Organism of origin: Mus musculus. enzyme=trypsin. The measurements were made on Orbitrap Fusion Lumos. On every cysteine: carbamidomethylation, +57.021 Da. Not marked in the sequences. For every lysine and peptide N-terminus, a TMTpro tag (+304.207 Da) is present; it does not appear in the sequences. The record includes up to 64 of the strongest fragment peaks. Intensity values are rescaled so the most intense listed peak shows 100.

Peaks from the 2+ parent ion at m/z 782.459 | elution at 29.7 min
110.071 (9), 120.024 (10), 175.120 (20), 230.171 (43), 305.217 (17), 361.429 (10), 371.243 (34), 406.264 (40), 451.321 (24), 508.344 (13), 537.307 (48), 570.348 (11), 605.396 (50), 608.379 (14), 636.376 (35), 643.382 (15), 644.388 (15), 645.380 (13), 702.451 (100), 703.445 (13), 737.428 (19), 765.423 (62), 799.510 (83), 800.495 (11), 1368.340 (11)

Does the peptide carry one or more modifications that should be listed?
No.

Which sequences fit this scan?
TMVEPPPGK
Match confidence: 99%
Not ruled out: nothing close

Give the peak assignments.
702.451: y4+
799.510: y5+
765.423: b4+
605.396: y3+
537.307: b2+
406.264: b1+
636.376: b3+
451.321: y1+
737.428: a4+
305.217: tag ion
608.379: a3+
508.344: y2+